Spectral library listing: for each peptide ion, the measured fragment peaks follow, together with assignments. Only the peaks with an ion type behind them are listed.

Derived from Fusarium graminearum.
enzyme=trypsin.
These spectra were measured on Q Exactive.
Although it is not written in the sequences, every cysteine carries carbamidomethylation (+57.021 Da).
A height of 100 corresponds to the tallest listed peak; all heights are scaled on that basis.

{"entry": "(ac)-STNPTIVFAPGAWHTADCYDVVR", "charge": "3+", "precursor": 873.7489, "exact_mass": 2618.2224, "peak_list": [[181.098, 14, "internal PT-H2O"], [198.088, 8, "internal TN-H2O"], [199.108, 12, "internal PT"], [213.087, 9, "b2-H2O"], [216.098, 15, "internal TN"], [226.119, 10, "internal APG"], [247.145, 8, "internal VF"], [294.182, 16, "internal PTI-H2O"], [312.192, 14, "internal PTI"], [327.130, 14, "b3-H2O"], [345.141, 12, "b3"], [373.256, 18, "y3"], [411.262, 10, "internal PTIV"], [525.232, 22, "b5-H2O"], [549.260, 9, "internal PGAWH"], [618.281, 9, "y10++"], [638.317, 13, "b6-H2O"], [811.379, 27, "y6"], [814.869, 17, "y14-H2O++"], [823.874, 100, "y14++"], [859.394, 30, "y15++"], [926.404, 10, "y7"], [932.930, 21, "y16++"], [982.462, 25, "y17++"], [997.443, 22, "y8"], [1098.492, 44, "y9"], [1235.552, 40, "y10"], [1421.628, 15, "y11"], [1549.686, 8, "y13"], [1646.745, 49, "y14"], [1717.770, 9, "y15"]]}
Match probability: 99%

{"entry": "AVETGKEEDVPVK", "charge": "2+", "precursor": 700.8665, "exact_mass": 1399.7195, "peak_list": [[129.103, 36, "y1-H2O"], [130.087, 24, "y1-NH3"], [143.118, 100, "a2"], [147.113, 53, "y1"], [169.134, 21, "internal VP-CO"], [171.113, 69, "b2"], [186.124, 10, "internal GK"], [197.129, 21, "internal VP"], [213.088, 8, "internal ET-H2O"], [231.098, 7, "internal ET"], [246.182, 12, "y2"], [287.173, 6, "internal TGK"], [300.157, 16, "b3"], [343.235, 92, "y3"], [401.204, 6, "b4"], [442.304, 53, "y4"], [551.294, 27, "y10++"], [557.329, 6, "y5"], [606.812, 25, "y11-H2O++"], [615.816, 27, "y11++"], [665.355, 12, "y12++"], [686.372, 8, "y6"], [815.416, 27, "y7"], [943.505, 7, "y8"], [959.434, 37, "b9"], [1000.534, 35, "y9"], [1058.508, 28, "b10"], [1101.583, 31, "y10"], [1230.626, 19, "y11"]]}
Match probability: 99%

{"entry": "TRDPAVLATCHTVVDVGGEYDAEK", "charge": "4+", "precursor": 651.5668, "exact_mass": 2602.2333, "peak_list": [[347.193, 22, "y3"], [373.184, 20, "b3"], [462.221, 25, "y4"], [541.274, 43, "b5"], [611.804, 12, "b11++"], [625.285, 44, "y5"], [640.341, 73, "b6"], [653.319, 39, "b12-H2O++"], [662.329, 48, "b12++"], [702.858, 24, "b13-H2O++"], [711.863, 24, "b13++"], [753.428, 21, "b7"], [761.398, 14, "b14++"], [811.348, 35, "y7"], [818.911, 82, "b15++"], [819.413, 100, "b15++ M+1"], [868.370, 100, "y8"], [1085.543, 15, "b10"]]}
Match probability: 99%

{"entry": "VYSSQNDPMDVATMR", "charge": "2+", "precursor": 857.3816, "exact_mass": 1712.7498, "peak_list": [[136.076, 21, "Imm-Y"], [175.119, 7, "y1"], [216.099, 4, "internal SQ"], [235.145, 29, "a2"], [251.102, 4, "internal YS"], [263.140, 16, "b2"], [285.120, 3, "internal SSQ-H2O"], [303.131, 3, "internal SSQ"], [306.160, 5, "y2"], [332.161, 3, "b3-H2O"], [344.129, 3, "internal DPM"], [350.171, 5, "b3"], [358.138, 4, "internal QND"], [407.208, 9, "y3"], [419.194, 3, "b4-H2O"], [445.169, 4, "internal SQND"], [460.722, 5, "y8++"], [478.245, 15, "y4"], [577.315, 23, "y5"], [630.280, 2, "y11-H2O++"], [692.341, 9, "y6"], [794.338, 2, "b7"], [823.384, 5, "y7"], [902.427, 2, "y8-H2O"], [920.436, 100, "y8"], [1035.463, 14, "y9"], [1132.479, 3, "y10-NH3"], [1149.507, 23, "y10"], [1260.543, 6, "y11-NH3"], [1277.572, 5, "y11"], [1364.599, 10, "y12"], [1434.609, 2, "y13-NH3"], [1451.627, 17, "y13"]]}
Match probability: 99%

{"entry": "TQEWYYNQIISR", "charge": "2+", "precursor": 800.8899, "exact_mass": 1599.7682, "peak_list": [[136.076, 13, "Imm-Y"], [159.092, 8, "Imm-W"], [175.120, 12, "y1"], [202.119, 8, "a2"], [212.104, 7, "b2-H2O"], [213.088, 5, "b2-NH3"], [230.114, 78, "b2"], [258.109, 5, "internal QE"], [262.151, 20, "y2"], [288.134, 6, "internal EW-CO"], [316.129, 8, "internal EW"], [341.148, 7, "b3-H2O"], [342.132, 11, "b3-NH3"], [356.194, 5, "internal NQI"], [359.157, 51, "b3"], [375.236, 18, "y3"], [488.321, 11, "y4"], [517.242, 5, "a4"], [545.237, 7, "b4"], [616.381, 13, "y5"], [730.422, 40, "y6"], [876.461, 5, "y7-NH3"], [893.487, 77, "y7"], [1039.528, 5, "y8-NH3"], [1056.551, 100, "y8"], [1242.632, 75, "y9"], [1353.659, 7, "y10-H2O"], [1354.671, 7, "y10-H2O M+1"], [1371.676, 81, "y10"]]}
Match probability: 99%

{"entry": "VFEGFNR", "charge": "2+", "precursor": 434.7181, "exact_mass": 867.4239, "peak_list": [[72.082, 100, "Imm-V"], [87.056, 5, "Imm-N"], [102.056, 2, "Imm-E"], [112.088, 4, "Imm-R-NH3"], [120.081, 76, "Imm-F"], [158.093, 5, "y1-NH3"], [175.120, 17, "y1"], [219.150, 45, "a2"], [247.145, 9, "b2"], [249.124, 7, "internal FE-CO"], [272.136, 7, "y2-NH3"], [277.120, 3, "internal FE"], [289.164, 2, "y2"], [476.227, 3, "y4-NH3"], [493.253, 31, "y4"], [604.286, 6, "y5-H2O"], [622.296, 34, "y5"], [769.363, 11, "y6"]]}
Match probability: 99%